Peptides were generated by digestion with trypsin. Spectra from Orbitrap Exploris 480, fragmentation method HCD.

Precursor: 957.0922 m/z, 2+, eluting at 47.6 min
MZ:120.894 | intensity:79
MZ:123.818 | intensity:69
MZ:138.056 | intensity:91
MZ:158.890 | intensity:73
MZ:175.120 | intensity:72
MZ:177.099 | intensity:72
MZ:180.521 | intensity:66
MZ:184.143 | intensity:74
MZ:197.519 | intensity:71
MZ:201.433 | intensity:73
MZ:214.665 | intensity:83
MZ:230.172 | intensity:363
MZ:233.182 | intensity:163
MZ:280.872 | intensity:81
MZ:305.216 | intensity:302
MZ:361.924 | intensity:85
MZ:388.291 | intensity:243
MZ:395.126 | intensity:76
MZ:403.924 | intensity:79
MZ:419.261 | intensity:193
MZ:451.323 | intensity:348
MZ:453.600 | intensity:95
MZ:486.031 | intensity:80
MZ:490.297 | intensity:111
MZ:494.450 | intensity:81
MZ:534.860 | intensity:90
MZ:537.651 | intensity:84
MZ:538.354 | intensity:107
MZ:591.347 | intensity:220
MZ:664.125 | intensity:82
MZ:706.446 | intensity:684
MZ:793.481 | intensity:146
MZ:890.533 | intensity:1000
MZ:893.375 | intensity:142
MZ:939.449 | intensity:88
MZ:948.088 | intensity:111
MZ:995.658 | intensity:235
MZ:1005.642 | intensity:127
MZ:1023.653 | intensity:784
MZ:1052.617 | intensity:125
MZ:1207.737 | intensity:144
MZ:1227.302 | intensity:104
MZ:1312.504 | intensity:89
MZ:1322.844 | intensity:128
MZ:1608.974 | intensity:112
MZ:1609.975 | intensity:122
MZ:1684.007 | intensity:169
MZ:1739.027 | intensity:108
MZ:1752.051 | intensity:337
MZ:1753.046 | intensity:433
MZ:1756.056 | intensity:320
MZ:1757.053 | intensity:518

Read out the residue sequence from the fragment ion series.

The precursor is at m/z 957.0922, its charge is 2+, and its neutral mass is 1912.170 Da.

y ions: C-terminus first, starting mass water plus a proton (19.018):
y1 451.323: +432.305 = K(+304.21)
y2 538.354: +87.031 = S
y4 706.446: +168.092 = maybe A + P; order not shown
y5 793.481: +87.035 = S
y6 890.533: +97.052 = P
y7 1322.844: +432.311 = K(+304.21)
Gap between the last y ion and the whole peptide (MH+): 590.33 = residues left unassigned

From a start of one proton (1.007), the b ions read from the N-terminal end:
b1 419.261: +418.254 = N with the terminal +304.21
b2 490.297: +71.036 = A
b3 591.347: +101.050 = T
b4 1023.653: +432.306 = K(+304.21)
b6 1207.737: +184.084 = maybe P + S; order not shown

Putting the steps together: [TMTpro]-NATK[TMTpro]PS(168.092 Da)SK[TMTpro]. This is not a full sequence.

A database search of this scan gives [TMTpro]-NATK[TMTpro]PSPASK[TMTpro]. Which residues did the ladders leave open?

- PA: calculated 168.090, observed 168.092
The whole peptide comes to 1912.156 Da, against 1912.170 measured.

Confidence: 0.99
Ion assignments: 890.533 (y(6)); 1023.653 (b(4)); 706.446 (y(4)); 451.323 (y(1)); 305.216 (cleaved tag); 995.658 (a(4)); 591.347 (b(3)); 419.261 (b(1)); 793.481 (y(5)); 1207.737 (b(6)); 1322.844 (y(7)); 1005.642 (b(4)-H2O); 948.088 (prec-H2O^2+); 490.297 (b(2)); 538.354 (y(2))